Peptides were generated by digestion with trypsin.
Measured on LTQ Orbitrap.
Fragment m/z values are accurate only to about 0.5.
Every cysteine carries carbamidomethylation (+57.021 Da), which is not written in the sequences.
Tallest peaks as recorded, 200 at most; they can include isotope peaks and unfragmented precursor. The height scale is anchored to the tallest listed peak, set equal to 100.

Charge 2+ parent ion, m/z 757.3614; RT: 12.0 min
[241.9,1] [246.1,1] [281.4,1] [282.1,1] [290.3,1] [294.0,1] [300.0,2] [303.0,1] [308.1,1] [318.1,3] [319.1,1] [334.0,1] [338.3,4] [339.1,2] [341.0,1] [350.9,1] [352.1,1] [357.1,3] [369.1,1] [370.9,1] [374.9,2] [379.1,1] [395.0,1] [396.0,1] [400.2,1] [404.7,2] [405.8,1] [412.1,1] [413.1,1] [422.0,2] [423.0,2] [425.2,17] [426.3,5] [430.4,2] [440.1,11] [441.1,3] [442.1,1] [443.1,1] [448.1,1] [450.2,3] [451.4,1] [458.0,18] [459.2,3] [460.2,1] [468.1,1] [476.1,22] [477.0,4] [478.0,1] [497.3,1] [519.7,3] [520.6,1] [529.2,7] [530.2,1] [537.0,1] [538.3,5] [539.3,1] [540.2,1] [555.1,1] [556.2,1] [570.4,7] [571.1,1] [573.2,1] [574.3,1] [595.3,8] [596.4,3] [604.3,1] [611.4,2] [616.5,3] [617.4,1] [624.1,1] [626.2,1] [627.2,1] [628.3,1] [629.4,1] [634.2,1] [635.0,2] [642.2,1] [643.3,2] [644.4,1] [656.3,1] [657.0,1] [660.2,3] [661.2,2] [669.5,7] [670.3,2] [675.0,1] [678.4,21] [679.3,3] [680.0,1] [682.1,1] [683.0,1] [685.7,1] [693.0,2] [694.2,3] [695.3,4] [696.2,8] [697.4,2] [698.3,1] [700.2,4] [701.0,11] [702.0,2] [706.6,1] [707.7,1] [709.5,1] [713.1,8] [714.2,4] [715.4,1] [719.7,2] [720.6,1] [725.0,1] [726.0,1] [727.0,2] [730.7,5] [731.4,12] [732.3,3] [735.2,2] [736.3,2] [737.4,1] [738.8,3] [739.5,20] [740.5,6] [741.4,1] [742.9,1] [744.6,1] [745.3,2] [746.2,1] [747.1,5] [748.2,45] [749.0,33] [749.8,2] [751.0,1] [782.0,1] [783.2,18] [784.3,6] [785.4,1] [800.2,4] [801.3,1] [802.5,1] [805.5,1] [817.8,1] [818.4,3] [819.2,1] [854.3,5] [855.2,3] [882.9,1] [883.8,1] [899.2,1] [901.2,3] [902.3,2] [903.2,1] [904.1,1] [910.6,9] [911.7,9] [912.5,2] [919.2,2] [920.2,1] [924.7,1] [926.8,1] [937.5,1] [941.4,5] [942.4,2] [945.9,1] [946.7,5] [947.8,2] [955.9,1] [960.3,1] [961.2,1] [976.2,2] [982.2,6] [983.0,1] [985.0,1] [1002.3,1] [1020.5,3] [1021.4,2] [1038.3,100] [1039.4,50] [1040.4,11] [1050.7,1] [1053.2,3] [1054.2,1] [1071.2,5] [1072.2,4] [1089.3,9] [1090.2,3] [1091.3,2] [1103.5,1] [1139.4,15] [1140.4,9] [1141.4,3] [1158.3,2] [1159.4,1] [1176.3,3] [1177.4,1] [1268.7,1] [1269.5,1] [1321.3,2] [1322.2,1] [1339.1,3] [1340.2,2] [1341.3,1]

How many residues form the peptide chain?
Number of residues: 15.

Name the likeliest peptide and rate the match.
SASETPSASTGLSYR (99%)

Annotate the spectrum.
y2 (338.3) | b4-H2O (357.1) | y3 (425.2) | y3 isotope (426.3) | b5-H2O (458.0) | b5 (476.1) | b5 isotope (477.0) | y10^2+ (519.7) | y4 (538.3) | y4 isotope (539.3) | y11^2+ (570.4) | y5 (595.3) | y5 isotope (596.4) | b7 (660.2) | b7 isotope (661.2) | y13^2+ (678.4) | y6 (696.2) | y6 isotope (697.4) | b8-H2O (713.1) | b8-H2O isotope (714.2) | b8 (731.4) | b8 isotope (732.3) | precursor-H2O^2+ (748.2) | y7 (783.2) | y7 isotope (784.3) | b9-H2O (800.2) | b9-H2O isotope (801.3) | b9 (818.4) | b9 isotope (819.2) | y8 (854.3) | y8 isotope (855.2) | b10-H2O (901.2) | y9 (941.4) | y9 isotope (942.4) | y10-H2O (1020.5) | y10-H2O isotope (1021.4) | y10 (1038.3) | y10 isotope (1039.4) | b12 (1089.3) | b12 isotope (1090.2) | y11 (1139.4) | y11 isotope (1140.4) | b13 (1176.3) | b13 isotope (1177.4)

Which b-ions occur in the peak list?
b5, b7, b8, b9, b12 and b13.

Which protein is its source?
Phosphoribosylformylglycinamidine cyclo-ligase (purM, A0A7X2HM99, Ralstonia pickettii), residues 2 to 16.

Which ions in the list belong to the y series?
y2, y3, y4, y5, y6, y7, y8, y9, y10, y11 and y13.